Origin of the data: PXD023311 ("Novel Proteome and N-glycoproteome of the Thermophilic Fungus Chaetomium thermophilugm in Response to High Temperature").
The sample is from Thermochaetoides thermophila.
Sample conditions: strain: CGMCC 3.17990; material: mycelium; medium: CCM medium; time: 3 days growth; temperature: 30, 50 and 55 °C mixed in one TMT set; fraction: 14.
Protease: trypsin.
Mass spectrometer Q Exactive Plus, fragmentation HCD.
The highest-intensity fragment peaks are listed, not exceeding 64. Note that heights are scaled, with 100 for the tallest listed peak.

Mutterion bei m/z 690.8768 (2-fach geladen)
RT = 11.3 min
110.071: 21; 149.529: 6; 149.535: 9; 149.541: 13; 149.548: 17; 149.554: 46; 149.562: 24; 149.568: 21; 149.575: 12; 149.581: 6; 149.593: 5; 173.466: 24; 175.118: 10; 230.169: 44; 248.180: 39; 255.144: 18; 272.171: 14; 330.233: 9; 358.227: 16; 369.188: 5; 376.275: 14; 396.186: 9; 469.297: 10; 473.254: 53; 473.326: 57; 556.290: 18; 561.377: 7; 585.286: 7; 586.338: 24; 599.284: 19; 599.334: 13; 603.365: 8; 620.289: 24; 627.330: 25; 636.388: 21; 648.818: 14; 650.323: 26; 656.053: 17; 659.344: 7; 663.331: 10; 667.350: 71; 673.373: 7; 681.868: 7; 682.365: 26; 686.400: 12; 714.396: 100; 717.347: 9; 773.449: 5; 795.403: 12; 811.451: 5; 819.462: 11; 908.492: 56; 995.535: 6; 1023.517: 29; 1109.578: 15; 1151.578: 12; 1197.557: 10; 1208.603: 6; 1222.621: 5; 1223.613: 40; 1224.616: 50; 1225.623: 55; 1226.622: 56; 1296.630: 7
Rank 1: (tmt)-QDLQPPSNPR (99%)
Elemental formula: C56[13C]4H98N17[15N]O19; Monoisotopic mass: 1379.7360 Da; Share of listed intensity explained: 42%; Backbone bonds with an ion: 9 of 9; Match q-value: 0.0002; From protein: Putative ribosomal protein (CTHT_0062380, G0SE45); Protein's organism: Chaetomium thermophilum; Neutral mass: 1379.739 Da; Order not fixed by the main ion series: none
Annotation:
714.396  b(4)
667.350  y(6)
908.492  b(6)
473.254  b(2)
230.169  tag ion
1023.517  y(9)
682.365  precursor-NH3^2
650.323  y(6)-NH3
586.338  b(3)
255.144  y(2)-NH3
358.227  b(1)
1109.578  b(8)
272.171  y(2)
795.403  y(7)
686.400  a(4)
175.118  y(1)
396.186  int(PPSN)
330.233  a(1)
681.868  precursor-H2O^2
995.535  b(7)
369.188  y(3)-NH3
811.451  b(5)